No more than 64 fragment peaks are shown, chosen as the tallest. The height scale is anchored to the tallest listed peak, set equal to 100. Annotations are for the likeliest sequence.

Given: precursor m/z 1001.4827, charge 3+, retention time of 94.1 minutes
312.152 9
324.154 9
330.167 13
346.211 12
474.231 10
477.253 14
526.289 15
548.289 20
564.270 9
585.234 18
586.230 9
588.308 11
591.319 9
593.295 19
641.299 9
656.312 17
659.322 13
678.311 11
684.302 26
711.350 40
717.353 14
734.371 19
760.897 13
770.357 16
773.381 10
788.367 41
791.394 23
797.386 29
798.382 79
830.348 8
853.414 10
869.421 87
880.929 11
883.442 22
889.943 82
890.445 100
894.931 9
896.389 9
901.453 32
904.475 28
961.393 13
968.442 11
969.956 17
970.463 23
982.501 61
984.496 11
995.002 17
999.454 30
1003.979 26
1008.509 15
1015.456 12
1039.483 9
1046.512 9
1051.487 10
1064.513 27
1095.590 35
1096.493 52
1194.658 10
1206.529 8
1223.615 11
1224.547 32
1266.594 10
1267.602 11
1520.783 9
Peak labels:
346.211: y3 +QAK
477.253: y4 +M
548.289: y5 +A
711.350: y6 +Y
798.382: y7 +S
869.421: y8 +A
982.501: y9 +L
1095.590: y10 +L
1194.658: y11 +V
889.943: y16++
969.956: y17++ +C(+57.02)
1051.487: y18++ +Y
330.167: b3 +ESI
659.322: b6 +LTD
788.367: b7 +E
901.453: b8 +I
1064.513: b9 +Y
1224.547: b10 +C(+57.02)
880.929: y16-H2O++
312.152: b3-H2O
526.289: b5-H2O
770.357: b7-H2O
883.442: b8-H2O
1046.512: b9-H2O
1206.529: b10-H2O
324.154: PPE internal
585.234: PPETC(+57.02) internal
684.302: PPETC(+57.02)V internal
890.445: y16++ isotope
970.463: y17++ isotope
What it could be:
1. ESILTDEIYC(+57.02)PPETC(+57.02)VLLASYAMQAK, very high, 99%
Modifications: carbamidomethylation on C10 and carbamidomethylation on C15 | Theoretical neutral mass: 3001.4123 Da | Precursor mass error: +4.7 ppm | Matched intensity: 64% | Bond coverage: 15 of 25 | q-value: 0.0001 | Order taken from the database: E1-I3, L4-D6, P11-C15, Q24-K26

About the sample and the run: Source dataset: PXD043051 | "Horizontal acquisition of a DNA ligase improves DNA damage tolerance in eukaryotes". Taxon: Adineta vaga. Bdelloid rotifer Adineta vaga was exposed to X-ray radiation and its soluble proteome was compared with non-irradiated animals at several times after irradiation. The aim was to find proteins induced by ionizing radiation, such as a horizontally acquired DNA ligase. Digestion of the proteins employed trypsin. Tandem mass spectra were obtained on timsTOF Pro.